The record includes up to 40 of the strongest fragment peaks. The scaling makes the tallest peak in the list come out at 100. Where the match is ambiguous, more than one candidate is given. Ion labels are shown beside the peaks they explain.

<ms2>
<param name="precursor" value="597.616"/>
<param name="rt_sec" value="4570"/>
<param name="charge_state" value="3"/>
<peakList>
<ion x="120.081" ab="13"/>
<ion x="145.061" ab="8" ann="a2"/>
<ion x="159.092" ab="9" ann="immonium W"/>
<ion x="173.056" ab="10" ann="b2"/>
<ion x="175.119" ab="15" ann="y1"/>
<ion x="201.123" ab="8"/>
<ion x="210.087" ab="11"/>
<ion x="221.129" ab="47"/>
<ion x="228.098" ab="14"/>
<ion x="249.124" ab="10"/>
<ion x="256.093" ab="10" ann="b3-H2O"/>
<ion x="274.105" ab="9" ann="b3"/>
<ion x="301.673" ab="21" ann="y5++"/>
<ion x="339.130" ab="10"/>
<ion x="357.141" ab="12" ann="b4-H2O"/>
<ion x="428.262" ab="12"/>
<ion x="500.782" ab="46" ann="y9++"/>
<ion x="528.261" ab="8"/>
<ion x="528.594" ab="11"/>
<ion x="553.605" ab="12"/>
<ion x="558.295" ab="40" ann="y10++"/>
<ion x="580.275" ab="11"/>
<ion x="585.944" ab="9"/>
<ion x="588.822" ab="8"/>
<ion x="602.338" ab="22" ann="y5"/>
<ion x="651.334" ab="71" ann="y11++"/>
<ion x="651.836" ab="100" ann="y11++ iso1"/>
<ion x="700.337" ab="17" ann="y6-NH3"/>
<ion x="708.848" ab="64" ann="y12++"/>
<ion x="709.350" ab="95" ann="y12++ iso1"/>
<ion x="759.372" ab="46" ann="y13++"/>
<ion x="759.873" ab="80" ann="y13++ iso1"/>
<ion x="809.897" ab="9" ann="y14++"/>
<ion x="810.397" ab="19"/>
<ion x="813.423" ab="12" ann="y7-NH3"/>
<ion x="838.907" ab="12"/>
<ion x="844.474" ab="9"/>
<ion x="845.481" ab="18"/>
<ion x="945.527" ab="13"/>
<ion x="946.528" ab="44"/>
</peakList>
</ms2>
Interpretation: N(+0.98)GTTDWDAVIDAEARR
Match probability: 0.95
PTMs: deamidation on N1 | Matched intensity: 70% | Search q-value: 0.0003 | Protein match: Uncharacterized protein (KIW84_042323, A0A9D4XFB2) | Residues: 112-127 | Observed mass: 1789.826 Da | Order taken from the database: N1-G2, A8-D11, A12-R15

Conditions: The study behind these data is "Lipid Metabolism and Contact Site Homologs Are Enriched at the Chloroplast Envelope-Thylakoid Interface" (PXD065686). Source species: Lathyrus oleraceus. Sample conditions: material: chloroplast membrane fraction; extract: sucrose gradient membrane fraction, in-gel tryptic digest. Proteins were subjected to digestion with trypsin. MS instrument: Orbitrap Eclipse.